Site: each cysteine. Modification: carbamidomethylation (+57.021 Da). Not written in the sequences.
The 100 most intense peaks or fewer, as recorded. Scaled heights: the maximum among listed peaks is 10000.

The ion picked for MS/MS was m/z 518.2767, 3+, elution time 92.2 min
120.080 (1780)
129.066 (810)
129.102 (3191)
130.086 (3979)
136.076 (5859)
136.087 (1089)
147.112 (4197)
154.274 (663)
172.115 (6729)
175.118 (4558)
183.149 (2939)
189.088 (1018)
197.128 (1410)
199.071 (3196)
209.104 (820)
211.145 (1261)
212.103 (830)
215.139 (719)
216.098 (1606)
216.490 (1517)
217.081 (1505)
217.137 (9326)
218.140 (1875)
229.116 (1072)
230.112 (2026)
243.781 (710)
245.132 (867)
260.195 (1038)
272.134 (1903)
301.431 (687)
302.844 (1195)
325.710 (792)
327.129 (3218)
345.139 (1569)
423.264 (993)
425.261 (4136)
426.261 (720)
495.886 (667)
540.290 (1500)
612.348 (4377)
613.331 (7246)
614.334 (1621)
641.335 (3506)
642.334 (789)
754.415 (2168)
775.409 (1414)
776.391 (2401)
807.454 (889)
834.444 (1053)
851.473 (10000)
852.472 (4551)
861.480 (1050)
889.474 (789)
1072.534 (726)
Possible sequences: {"MIDTQLPLTDLHR": "99%"}
Chemical formula: C67H113N19O21S
Theoretical neutral mass: 1551.8079 Da
Mass error: +0.2 ppm
Share of listed intensity explained: 39%
Backbone bonds with an ion: 7 of 12
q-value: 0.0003
Source protein: Adenosine deaminase (add, B4EVZ1)
Protein positions: 1-13
Precursor neutral mass: 1551.808 Da
Annotated peaks: 175.118 y1, 425.261 y3, 540.290 y4, 641.335 y5, 754.415 y6, 851.473 y7, 245.132 b2, 834.444 y7-NH3, 217.137 a2, 327.129 int. DTQ-H2O, 345.139 int. DTQ, 218.140 a2+i, 426.261 y3+i, 642.334 y5+i, 852.472 y7+i

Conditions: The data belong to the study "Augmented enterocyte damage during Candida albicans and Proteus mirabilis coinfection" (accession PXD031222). Organisms in this study: Candida albicans and Proteus mirabilis HI4320. Sample conditions: strain: HI4320; medium: KBM cell culture medium; treatment: none (unconditioned medium); time: 5 h. Digestion enzyme: trypsin. The mass spectrometer used for acquisition was Q Exactive HF.